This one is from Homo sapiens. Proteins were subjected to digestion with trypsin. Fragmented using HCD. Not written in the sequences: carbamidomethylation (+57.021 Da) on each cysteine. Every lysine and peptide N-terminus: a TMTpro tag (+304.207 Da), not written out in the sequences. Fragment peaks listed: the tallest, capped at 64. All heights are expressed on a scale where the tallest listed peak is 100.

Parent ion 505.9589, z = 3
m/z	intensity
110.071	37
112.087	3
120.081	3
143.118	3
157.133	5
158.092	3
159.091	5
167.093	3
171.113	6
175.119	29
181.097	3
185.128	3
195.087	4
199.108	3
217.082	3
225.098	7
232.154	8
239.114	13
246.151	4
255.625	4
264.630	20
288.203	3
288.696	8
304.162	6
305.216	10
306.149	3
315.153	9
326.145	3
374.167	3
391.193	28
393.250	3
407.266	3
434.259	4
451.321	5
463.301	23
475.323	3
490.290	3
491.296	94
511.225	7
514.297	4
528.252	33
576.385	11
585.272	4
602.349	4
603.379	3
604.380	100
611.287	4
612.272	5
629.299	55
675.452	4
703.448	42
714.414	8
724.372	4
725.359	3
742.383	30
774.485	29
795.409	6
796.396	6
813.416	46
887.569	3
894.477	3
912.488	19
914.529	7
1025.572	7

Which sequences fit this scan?
WIVALTHSER (99%)

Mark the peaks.
immonium H = 110.071 | immonium R-NH3 = 112.087 | VA-CO internal = 143.118 | AL-CO internal = 157.133 | y1-NH3 = 158.092 | immonium W = 159.091 | VA internal = 171.113 | y1 = 175.119 | AL internal = 185.128 | SE internal = 217.082 | HS internal = 225.098 | TH internal = 239.114 | y4-H2O++ = 255.625 | y4++ = 264.630 | y2 = 304.162 | intact tag = 305.216 | y5-H2O++ = 306.149 | y5++ = 315.153 | THS internal = 326.145 | y3-NH3 = 374.167 | y3 = 391.193 | a1 = 463.301 | b1 = 491.296 | y4-NH3 = 511.225 | y4 = 528.252 | a2 = 576.385 | b2 = 604.380 | y5-H2O = 611.287 | y5-NH3 = 612.272 | y5 = 629.299 | a3 = 675.452 | b3 = 703.448 | y6-H2O = 724.372 | y6-NH3 = 725.359 | y6 = 742.383 | b4 = 774.485 | y7-H2O = 795.409 | y7-NH3 = 796.396 | y7 = 813.416 | b5 = 887.569 | y8-H2O = 894.477 | y8 = 912.488 | y9 = 1025.572

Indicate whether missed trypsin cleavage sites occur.
None were missed.